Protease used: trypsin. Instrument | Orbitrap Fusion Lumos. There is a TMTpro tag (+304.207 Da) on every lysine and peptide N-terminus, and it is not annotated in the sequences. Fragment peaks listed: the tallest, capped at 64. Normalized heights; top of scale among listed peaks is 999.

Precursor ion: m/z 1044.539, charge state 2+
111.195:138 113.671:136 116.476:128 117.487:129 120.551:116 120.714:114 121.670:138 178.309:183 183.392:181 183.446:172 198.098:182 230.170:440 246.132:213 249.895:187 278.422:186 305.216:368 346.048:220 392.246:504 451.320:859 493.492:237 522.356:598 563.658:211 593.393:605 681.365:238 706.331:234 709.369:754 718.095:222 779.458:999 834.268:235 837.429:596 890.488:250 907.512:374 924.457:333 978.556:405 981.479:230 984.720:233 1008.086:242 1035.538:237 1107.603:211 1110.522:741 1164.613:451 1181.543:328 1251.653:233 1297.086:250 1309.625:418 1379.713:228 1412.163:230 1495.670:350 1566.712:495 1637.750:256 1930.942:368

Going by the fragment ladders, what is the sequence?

The uncharged mass of the precursor at m/z 1044.539 (2+) is 2087.063 Da.

The y ions, taken from the C-terminus, build up from water plus a proton (19.018):
y1 451.320: +432.302 = K(+304.21)
y2 522.356: +71.036 = A
y3 593.393: +71.037 = A
y? 779.458: +186.065 = perhaps W, or A + D, or E + G (order unknown)
y? 907.512: +128.054 = Q
y? 978.556: +71.044 = A
y? 1107.603: +129.047 = E
y? 1164.613: +57.010 = G
y? 1251.653: +87.040 = S
y? 1379.713: +128.060 = Q
What is left from the last y ion to MH+: 708.36 = a gap that this step does not resolve

Reading from the N-terminal end, the b series starts at a proton (1.007):
b1 392.246: +391.239 = S with the terminal +304.21
b? 709.369: +317.123 = perhaps M + W (order unknown)
b? 837.429: +128.060 = Q
b? 924.457: +87.028 = S
b? 981.479: +57.022 = G
b? 1110.522: +129.043 = E
b? 1181.543: +71.021 = A
b? 1495.670: +314.127 = perhaps Q + W (order unknown)
b? 1566.712: +71.042 = A
b? 1637.750: +71.038 = A
MH+ less water exceeds the last b ion by 432.31, corresponding to K(+304.21)

Combined: S<317.123>QSGEAQ<186.065>AAK. These steps give only the mass of each gap.

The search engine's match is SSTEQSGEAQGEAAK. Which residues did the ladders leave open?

317.123 Da is STE, whose residues add up to 317.122.
186.065 Da is GE, whose residues add up to 186.064.
The whole peptide comes to 2087.063 Da, against 2087.063 measured.

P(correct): 0.99
Fragment ions: 305.216 is whole tag, 392.246 is b1, 451.320 is y1, 522.356 is y2, 593.393 is y3, 681.365 is y11-H2O++, 709.369 is b4, 779.458 is y5, 837.429 is b5, 890.488 is y6-NH3, 907.512 is y6, 924.457 is b6, 978.556 is y7, 981.479 is b7, 1035.538 is prec-H2O++, 1107.603 is y8, 1110.522 is b8, 1164.613 is y9, 1181.543 is b9, 1251.653 is y10, 1309.625 is b10, 1379.713 is y11, 1495.670 is b12, 1566.712 is b13, 1637.750 is b14